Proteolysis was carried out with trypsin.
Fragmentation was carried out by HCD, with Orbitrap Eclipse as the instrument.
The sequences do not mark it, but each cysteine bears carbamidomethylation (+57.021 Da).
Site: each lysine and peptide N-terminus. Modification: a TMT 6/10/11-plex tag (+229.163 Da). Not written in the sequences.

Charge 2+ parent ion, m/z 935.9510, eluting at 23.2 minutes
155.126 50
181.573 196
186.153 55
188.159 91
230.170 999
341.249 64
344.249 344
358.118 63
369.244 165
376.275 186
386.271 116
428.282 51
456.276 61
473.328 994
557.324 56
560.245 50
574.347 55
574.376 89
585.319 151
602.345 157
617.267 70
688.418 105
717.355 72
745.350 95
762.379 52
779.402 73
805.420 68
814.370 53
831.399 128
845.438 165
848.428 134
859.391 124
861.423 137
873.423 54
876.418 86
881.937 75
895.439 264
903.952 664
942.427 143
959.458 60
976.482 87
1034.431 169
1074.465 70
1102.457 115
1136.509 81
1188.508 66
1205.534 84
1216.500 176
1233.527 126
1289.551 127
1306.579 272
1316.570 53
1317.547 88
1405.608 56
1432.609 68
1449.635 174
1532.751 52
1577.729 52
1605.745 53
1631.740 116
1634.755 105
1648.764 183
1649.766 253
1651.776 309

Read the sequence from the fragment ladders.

The neutral mass calculated from the precursor m/z 935.9510 and charge 2+ is 1869.887 Da.

The y ladder begins at 19.018 (water plus a proton) and is read from the C-terminus:
y1 376.275: +357.257 = K(+229.16)
y2 473.328: +97.053 = P
y3 574.376: +101.048 = T
y4 688.418: +114.042 = N
The last y ion falls 1182.48 short of MH+, which corresponds to an unassigned stretch

Here is the b series, read from the N-terminus and starting from a proton (1.007):
b1 386.271: +385.264 = R with the terminal +229.16
b3 602.345: +216.074 = a mass that would fit D + T, or E + S
b4 762.379: +160.034 = C(+57.02)
b5 876.418: +114.039 = N

Joining the ladders at b 876.418 and y 688.418: 307.07 = a mass that would fit C(+57.02) + M(+15.99)

These singly charged ions give only part of the sequence: R<gap 216.074>CN<gap 307.07>NTPK.

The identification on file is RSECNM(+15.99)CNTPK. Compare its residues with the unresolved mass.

SE weighs 216.075, for the gap of 216.074.
M(+15.99)C(+57.02) weighs 307.066, for the gap of 307.07.
The whole peptide comes to 1869.890 Da, against 1869.887 measured.

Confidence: near certain
Interpreted peaks: intact tag (230.170), y1 (376.275), b1 (386.271), b2-NH3 (456.276), y2 (473.328), a3 (574.347), y3 (574.376), b3-NH3 (585.319), b3 (602.345), y4 (688.418), b4-NH3 (745.350), b4 (762.379), a5 (848.428), b5-NH3 (859.391), b5 (876.418), precursor-CH4SO++ (903.952), b6-CH4SO (959.458), b8-CH4SO (1233.527)